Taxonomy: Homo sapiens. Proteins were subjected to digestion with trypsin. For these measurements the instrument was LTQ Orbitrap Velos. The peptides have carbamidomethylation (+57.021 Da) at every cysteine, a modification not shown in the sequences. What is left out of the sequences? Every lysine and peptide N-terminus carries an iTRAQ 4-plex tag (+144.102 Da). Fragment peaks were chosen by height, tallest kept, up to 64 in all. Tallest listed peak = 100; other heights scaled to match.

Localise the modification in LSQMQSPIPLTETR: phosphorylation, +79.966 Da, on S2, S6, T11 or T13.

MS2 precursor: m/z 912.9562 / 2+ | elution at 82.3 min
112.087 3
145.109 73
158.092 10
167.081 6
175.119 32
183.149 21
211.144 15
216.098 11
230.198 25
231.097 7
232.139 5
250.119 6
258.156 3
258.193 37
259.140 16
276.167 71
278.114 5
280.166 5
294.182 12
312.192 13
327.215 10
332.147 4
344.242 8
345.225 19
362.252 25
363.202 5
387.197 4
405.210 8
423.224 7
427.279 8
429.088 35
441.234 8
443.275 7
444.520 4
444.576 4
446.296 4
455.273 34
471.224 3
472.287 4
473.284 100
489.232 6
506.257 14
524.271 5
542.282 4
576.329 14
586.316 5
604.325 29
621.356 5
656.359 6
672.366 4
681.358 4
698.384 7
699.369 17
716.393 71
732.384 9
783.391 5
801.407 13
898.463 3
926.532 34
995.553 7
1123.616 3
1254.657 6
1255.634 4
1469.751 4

The modified site is S6, giving LSQMQS(+79.97)PIPLTETR. Checked against b2+ at 345.225, b3+ at 473.284 and b4+ at 604.325: S6 fits, no fit for S2. S6 fits y4+ at 506.257, y6+ at 716.393 and y8+ at 926.532; the alternative, T11, fails to. With the modification on S6 there is a fit to y2+ at 276.167, y6+ at 716.393 and y8+ at 926.532; with it on T13 there is not.

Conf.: high, 99%
Identified fragments: imm. R-NH3 at 112.087, cleaved tag at 145.109, y1-NH3+ at 158.092, y1+ at 175.119, internal PI-CO at 183.149, internal PI at 211.144, internal SQ at 216.098, a1+ at 230.198, internal TE at 231.097, y2-H2O+ at 258.156, b1+ at 258.193, y2-NH3+ at 259.140, y2+ at 276.167, internal PLT-H2O at 294.182, internal PLT at 312.192, b2-H2O+ at 327.215, internal TET at 332.147, b2+ at 345.225, y3-H2O+ at 387.197, y3+ at 405.210, internal PLTE at 441.234, b3-H2O+ at 455.273, b3+ at 473.284, y4-NH3+ at 489.232, y4+ at 506.257, internal PLTET at 542.282, a4+ at 576.329, b4-H2O+ at 586.316, b4+ at 604.325, y6-H2O+ at 698.384, y6-NH3+ at 699.369, y6+ at 716.393, b5+ at 732.384, b6-H3PO4+ at 801.407, b7-H3PO4+ at 898.463, y8+ at 926.532, y9-H3PO4+ at 995.553, y10-H3PO4+ at 1123.616, y11-H3PO4+ at 1254.657, y13-H3PO4+ at 1469.751